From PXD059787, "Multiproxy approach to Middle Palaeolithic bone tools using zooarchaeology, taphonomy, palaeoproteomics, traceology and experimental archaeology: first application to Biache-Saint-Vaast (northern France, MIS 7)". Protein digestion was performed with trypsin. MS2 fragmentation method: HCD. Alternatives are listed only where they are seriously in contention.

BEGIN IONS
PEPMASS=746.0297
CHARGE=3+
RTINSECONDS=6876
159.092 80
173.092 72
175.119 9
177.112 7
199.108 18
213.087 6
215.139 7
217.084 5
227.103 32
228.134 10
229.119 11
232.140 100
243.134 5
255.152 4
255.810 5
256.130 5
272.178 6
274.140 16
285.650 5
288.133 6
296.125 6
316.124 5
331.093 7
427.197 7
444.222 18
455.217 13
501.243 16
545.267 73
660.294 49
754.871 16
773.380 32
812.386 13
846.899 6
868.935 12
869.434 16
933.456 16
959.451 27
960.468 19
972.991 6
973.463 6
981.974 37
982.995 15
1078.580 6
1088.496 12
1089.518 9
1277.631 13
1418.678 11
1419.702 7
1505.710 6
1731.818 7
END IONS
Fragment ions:
| m/z | ion |
|---|---|
| 175.119 | y1 +R |
| 232.140 | y2 +G |
| 444.222 | y4 +PD |
| 545.267 | y5 +T |
| 660.294 | y6 +D |
| 773.380 | y7 +I |
| 959.451 | y8 +W |
| 754.871 | y13++ |
| 812.386 | y14++ +D |
| 868.935 | y15++ +I |
| 933.456 | y16++ +E |
| 981.974 | y17++ +P |
| 173.092 | b2 +TA |
| 274.140 | b3 +T |
| 1277.631 | b12 |
| 427.197 | y4-NH3 |
| 973.463 | y17-NH3++ |
| 256.130 | b3-H2O |
| 199.108 | int(TP) |
| 213.087 | int(PD) |
| 215.139 | int(TL) |
| 217.084 | int(DT) |
| 227.103 | int(PE) |
| 229.119 | int(ID) |
| 243.134 | int(EI) |
| 455.217 | int(PEID) |
| 159.092 | imm(W) |
| 869.434 | y15++ M+1 |
First choice: TATPEIDLATLEWIDTPDGR plus a sodium ion in place of a proton (+21.982 Da), site not determined
Confidence: good
Neutral mass: 2235.067 Da